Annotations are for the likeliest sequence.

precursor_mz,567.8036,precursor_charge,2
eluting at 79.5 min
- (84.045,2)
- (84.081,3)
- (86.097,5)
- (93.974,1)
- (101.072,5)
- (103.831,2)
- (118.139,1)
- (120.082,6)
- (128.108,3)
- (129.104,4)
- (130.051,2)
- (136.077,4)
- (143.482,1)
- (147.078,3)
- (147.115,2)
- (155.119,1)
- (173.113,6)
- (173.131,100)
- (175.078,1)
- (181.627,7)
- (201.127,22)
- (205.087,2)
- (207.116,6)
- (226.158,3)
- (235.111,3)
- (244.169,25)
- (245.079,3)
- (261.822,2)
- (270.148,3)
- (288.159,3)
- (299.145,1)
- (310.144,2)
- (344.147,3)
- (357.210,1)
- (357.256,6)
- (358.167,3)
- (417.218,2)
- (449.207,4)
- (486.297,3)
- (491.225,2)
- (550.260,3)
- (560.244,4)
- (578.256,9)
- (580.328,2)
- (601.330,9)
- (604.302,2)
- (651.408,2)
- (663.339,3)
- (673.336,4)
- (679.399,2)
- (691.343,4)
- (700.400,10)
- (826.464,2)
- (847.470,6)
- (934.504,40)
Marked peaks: 173.131 is a2, 934.504 is y8, 244.169 is y2, 201.127 is b2, 700.400 is y6, 601.330 is y5, 120.082 is immonium F, 357.256 is y3, 207.116 is internal SF-CO, 847.470 is y7, 86.097 is immonium L/I, 129.104 is y1-H2O, 449.207 is internal SFVD, 486.297 is y4, 245.079 is internal DE, 288.159 is b3, 226.158 is y2-H2O, 235.111 is internal SF, 358.167 is internal DEL, 270.148 is b3-H2O, 84.081 is immonium K-NH3, 84.045 is immonium E-H2O, 147.115 is y1, 417.218 is b4-H2O, 491.225 is internal FVDE
Candidate: TVSFVDELPK (high, 99%)
Modified residues: none | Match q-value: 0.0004 | Order not shown by the fragments: T1-V2

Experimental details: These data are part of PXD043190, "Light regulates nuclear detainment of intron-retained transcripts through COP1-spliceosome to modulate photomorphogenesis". Source organism: Arabidopsis thaliana. Cleavage enzyme: trypsin. Data were collected with HCD fragmentation on Orbitrap Fusion.